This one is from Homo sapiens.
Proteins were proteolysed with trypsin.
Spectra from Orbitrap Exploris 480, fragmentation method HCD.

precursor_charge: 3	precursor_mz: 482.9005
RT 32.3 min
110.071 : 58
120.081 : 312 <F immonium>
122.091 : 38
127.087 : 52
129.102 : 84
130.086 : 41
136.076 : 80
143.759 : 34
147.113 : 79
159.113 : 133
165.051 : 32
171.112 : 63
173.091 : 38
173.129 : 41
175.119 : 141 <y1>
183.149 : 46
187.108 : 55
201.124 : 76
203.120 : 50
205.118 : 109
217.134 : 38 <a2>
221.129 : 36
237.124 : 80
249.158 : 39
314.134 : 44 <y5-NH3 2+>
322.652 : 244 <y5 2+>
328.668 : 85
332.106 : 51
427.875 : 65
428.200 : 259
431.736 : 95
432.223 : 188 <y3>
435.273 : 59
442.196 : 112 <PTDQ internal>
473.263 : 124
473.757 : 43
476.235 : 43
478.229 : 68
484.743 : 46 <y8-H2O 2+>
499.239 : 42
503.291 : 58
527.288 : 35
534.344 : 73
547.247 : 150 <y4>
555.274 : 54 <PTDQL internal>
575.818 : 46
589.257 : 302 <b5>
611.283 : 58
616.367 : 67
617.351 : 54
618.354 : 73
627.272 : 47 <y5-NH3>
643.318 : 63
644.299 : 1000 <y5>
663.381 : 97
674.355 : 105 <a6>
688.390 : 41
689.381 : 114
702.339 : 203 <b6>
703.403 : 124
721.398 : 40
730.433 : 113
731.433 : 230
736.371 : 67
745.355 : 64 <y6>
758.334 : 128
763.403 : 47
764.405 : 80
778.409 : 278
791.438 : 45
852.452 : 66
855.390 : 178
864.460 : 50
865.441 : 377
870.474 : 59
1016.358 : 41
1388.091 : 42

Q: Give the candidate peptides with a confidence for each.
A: FPTDQLTPDQER (prob. 99%)

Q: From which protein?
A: Myeloperoxidase (MPO, P05164), residues 237 to 248.

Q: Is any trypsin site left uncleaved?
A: None were missed.

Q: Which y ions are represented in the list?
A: y1, y3, y4, y5 and y6.

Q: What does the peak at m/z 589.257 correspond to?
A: The peak at m/z 589.257 is b5: the first 5 residues (FPTDQ), charge 1+.